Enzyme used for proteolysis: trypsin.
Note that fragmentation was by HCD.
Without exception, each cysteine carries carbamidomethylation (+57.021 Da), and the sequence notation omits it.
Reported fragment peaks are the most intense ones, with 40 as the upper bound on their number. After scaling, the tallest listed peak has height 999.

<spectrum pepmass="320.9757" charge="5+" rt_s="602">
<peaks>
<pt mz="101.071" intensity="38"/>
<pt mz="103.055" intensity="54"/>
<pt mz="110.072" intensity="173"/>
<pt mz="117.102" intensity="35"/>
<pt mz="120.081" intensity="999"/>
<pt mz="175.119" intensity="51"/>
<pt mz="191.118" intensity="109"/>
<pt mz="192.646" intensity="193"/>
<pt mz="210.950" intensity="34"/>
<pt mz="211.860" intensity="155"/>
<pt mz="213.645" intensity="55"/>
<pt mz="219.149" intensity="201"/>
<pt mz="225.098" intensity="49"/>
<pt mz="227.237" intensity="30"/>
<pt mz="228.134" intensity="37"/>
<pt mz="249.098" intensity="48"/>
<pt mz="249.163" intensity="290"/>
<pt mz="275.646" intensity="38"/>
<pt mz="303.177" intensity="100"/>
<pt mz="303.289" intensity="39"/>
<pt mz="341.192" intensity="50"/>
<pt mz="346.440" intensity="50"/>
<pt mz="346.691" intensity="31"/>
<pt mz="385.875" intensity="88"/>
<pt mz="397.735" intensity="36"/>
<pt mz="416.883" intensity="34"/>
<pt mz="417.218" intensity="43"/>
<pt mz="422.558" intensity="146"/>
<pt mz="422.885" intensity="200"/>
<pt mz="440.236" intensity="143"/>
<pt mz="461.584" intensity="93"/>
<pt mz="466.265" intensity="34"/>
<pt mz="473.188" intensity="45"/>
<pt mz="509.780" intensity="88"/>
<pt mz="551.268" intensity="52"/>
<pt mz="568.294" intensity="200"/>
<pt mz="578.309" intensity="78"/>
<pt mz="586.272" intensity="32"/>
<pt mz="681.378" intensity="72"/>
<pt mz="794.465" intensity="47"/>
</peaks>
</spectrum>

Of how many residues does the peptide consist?
It contains 13 residues.

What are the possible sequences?
1) AFVQHSHLIQHQR	very high

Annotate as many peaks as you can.
Imm-Q (101.071); Imm-H (110.072); Imm-F (120.081); y1 (175.119); a2 (191.118); HS internal (225.098); VQ internal (228.134); y2 (303.177); y5++ (341.192); y9+++ (385.875); y6++ (397.735); y3 (440.236); y11+++ (461.584); y7++ (466.265); y8++ (509.780); y4-NH3 (551.268); y4 (568.294); y9++ (578.309); y5 (681.378); y6 (794.465)